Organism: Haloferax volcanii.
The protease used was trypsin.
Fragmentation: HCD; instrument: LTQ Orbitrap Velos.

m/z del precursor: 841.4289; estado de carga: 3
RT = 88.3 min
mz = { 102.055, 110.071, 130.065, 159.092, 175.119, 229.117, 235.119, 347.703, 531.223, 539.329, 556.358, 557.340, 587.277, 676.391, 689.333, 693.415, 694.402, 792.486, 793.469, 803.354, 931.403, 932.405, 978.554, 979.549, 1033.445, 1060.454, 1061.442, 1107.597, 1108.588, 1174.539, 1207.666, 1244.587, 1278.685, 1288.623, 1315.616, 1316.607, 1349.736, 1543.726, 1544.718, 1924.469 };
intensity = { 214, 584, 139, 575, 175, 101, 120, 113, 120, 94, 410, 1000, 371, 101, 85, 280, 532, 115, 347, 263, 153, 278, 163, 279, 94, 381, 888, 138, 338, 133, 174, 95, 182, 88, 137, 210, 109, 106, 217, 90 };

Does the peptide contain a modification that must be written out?
Modifications to report: none.

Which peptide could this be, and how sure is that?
{"SRDIDTNEELAAVEWVHPTAIR": 0.99}

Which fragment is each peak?
102.055 imm. E | 110.071 imm. H | 159.092 imm. W | 175.119 y1 | 229.117 int. DI | 235.119 int. HP | 347.703 y6²⁺ | 539.329 y5-H2O | 557.340 y5 | 587.277 b5 | 676.391 y6-H2O | 694.402 y6 | 793.469 y7 | 931.403 b8 | 979.549 y8 | 1060.454 b9 | 1108.588 y9 | 1207.666 y10 | 1244.587 b11 | 1278.685 y11 | 1315.616 b12 | 1349.736 y12 | 1543.726 b14

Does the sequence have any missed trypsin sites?
Missed sites: 1, after R2.

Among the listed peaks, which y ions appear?
y1, y5, y6, y7, y8, y9, y10, y11 and y12.